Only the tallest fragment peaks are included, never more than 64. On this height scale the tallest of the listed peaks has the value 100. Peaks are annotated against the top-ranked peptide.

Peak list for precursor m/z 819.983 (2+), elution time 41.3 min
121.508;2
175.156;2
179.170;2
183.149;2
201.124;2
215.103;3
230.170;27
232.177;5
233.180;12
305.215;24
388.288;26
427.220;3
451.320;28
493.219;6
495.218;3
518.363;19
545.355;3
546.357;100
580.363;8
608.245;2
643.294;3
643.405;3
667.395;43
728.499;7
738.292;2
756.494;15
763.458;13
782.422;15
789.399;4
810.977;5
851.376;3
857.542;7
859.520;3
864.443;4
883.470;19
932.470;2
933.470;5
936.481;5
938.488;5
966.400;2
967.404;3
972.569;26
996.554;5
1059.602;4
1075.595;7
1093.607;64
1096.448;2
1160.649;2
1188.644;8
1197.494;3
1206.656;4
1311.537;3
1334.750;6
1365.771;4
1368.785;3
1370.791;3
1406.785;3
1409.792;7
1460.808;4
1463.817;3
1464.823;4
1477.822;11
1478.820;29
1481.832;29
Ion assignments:
m/z 451.32: y1
m/z 580.36: y2
m/z 667.40: y3
m/z 782.42: y4
m/z 883.47: y5
m/z 996.55: y6
m/z 1093.61: y7
m/z 763.46: y8 2+
m/z 546.36: b2
m/z 643.41: b3
m/z 756.49: b4
m/z 857.54: b5
m/z 972.57: b6
m/z 1059.60: b7
m/z 1188.64: b8
m/z 1075.60: y7-H2O
m/z 518.36: a2
m/z 728.50: a4
m/z 1160.65: a8
m/z 810.98: precursor-H2O 2+
m/z 427.22: internal PLTD
m/z 643.29: internal PLTDSE
m/z 305.22: whole tag
Hits:
  [Acetyl]-AK[TMTpro]PLTDSEK[TMTpro] (confident)
Modifications: acetylation on the N-terminus, a TMTpro tag on K2 and a TMTpro tag on K9
Molecular formula: C60[13C]14H125N13[15N]4O23
Explained intensity: 63%
Bond coverage: 8 of 8
Protein match: Glycogen phosphorylase, brain form (PYGB, P11216)
Observed mass: 1637.951 Da
Order not fixed by the main ion series: none

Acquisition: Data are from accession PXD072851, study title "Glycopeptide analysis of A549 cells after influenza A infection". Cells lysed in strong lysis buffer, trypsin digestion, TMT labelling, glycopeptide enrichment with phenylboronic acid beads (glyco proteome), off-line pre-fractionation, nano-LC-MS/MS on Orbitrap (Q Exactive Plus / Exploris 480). Sample conditions: organism: Homo sapiens; influenza A virus; strain: A549; material: cells; fraction: F14. The proteins underwent trypsin digestion. Fragment ions were generated by HCD.